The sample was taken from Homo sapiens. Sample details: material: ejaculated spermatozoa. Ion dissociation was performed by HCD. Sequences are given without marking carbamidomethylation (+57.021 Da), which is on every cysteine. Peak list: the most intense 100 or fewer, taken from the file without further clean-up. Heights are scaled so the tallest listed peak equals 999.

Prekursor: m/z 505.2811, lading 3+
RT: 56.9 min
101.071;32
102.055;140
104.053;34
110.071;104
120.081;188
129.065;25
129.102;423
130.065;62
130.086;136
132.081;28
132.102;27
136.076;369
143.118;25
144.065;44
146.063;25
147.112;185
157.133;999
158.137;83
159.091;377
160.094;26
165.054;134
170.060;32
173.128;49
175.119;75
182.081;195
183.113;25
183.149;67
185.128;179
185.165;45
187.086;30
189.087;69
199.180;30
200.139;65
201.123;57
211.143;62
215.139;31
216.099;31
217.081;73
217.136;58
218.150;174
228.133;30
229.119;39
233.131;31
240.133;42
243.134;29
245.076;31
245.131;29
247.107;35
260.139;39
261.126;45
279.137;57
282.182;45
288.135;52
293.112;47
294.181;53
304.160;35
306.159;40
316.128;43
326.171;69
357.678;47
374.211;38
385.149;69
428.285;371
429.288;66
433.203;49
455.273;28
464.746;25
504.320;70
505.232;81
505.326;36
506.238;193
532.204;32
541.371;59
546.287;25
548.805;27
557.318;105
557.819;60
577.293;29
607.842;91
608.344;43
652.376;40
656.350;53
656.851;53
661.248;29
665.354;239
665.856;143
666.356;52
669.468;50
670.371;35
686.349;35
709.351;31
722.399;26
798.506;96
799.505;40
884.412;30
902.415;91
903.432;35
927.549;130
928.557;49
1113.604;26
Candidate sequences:
* AIDTWEEKIPLAK (prob. 0.99)
Molecular formula: C70H112N16O21; Precursor error: +1.8 ppm; Matched intensity: 61%; Bond coverage: 10 of 12; Protein match: Outer dynein arm-docking complex subunit 4 (ODAD4, Q96NG3); Protein positions: 379-391
Interpreted peaks:
157.133 → a2+
129.102 → y1-H2O+
159.091 → W immonium
428.285 → y4+
665.354 → y11++
147.112 → y1+
185.128 → b2+
218.150 → y2+
665.856 → y11++ isotope
102.055 → E immonium
130.086 → y1-NH3+
927.549 → y8+
557.318 → y9++
798.506 → y7+
607.842 → y10++
158.137 → a2+ isotope
217.081 → int DT
189.087 → int DT-CO
183.149 → int IP-CO
429.288 → y4+ isotope
200.139 → y2-H2O+
211.143 → int IP
557.819 → y9++ isotope
541.371 → y5+
201.123 → y2-NH3+
656.350 → y11-H2O++
656.851 → y11-H2O++ isotope
288.135 → int TW
666.356 → y11++ 2nd isotope
669.468 → y6+
928.557 → y8+ isotope
282.182 → int PLA
608.344 → y10++ isotope
316.128 → int WE
799.505 → y7+ isotope
229.119 → int ID
260.139 → int TW-CO
532.204 → int DTWE
455.273 → y8-H2O++
548.805 → y9-NH3++
160.094 → W immonium isotope